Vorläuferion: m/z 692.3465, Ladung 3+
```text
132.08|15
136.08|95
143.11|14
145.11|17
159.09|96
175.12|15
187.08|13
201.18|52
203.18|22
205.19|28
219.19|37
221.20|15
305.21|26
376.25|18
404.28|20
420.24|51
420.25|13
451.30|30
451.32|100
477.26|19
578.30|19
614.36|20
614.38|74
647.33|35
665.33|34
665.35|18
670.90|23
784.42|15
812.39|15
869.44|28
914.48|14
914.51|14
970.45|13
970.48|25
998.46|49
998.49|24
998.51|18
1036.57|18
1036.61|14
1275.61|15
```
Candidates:
1. [+304.2054]-DGTSFGEYGGWYK[+304.2054] | 99%
Modifications: an iTRAQ 8-plex tag on the N-terminus and an iTRAQ 8-plex tag on K13; Theoretical neutral mass: 2074.0257 Da; Share of listed intensity explained: 55%; Backbone bonds with an ion: 10 of 12; Measured neutral mass: 2074.018 Da; Order taken from the database: G9-W11
Fragment ions: 136.08: immonium Y | 159.09: immonium W | 305.21: cleaved tag | 420.24: b1 | 451.32: y1 | 477.26: b2 | 578.30: b3 | 614.38: y2 | 647.33: b4-18 | 665.33: b4 | 812.39: b5 | 869.44: b6 | 914.51: y5 | 970.48: a7 | 998.49: b7

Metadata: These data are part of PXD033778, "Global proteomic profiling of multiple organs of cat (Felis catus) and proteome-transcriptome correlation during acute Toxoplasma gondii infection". Origin (species): Felis catus. Conditions of this sample: time: 7 days post-infection. Enzymatic digestion was performed using trypsin. Recorded on TripleTOF 5600.